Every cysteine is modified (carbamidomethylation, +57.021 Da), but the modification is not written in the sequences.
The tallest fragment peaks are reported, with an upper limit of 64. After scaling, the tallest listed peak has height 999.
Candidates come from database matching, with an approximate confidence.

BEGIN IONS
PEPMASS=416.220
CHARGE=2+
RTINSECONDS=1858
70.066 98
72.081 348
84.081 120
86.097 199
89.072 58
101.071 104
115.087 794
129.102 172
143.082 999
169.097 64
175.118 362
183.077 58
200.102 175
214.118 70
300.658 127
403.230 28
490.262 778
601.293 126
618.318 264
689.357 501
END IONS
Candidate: AAAQSIDR 0.99
Molecular formula: C33H58N12O13
Theoretical neutral mass: 830.4246 Da
Backbone bonds with an ion: 5 of 7
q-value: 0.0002
From protein: Bifunctional protein PutA (putA, Q88D80)
Location: 20-27
Fragment annotation:
y1	175.118
y3	403.230
y4	490.262
y5	618.318
y6	689.357
b2	143.082
b3	214.118
y5-NH3	601.293
y5-H2O++	300.658
a2	115.087
AQ internal	200.102
Imm-L/I	86.097
Imm-Q	101.071

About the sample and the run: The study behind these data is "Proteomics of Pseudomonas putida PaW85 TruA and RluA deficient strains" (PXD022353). The sample was prepared from Pseudomonas putida KT2440. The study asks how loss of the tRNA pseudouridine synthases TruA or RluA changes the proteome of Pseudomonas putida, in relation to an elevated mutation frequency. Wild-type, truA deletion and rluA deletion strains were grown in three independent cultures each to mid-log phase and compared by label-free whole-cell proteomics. Recorded for this sample: strain: PaW85 (KT2440 isogenic); material: whole cells; genotype: wild type; medium: M9 glucose + casamino acids; time: mid-log phase. The sample was digested using trypsin. For these measurements the instrument was LTQ Orbitrap XL.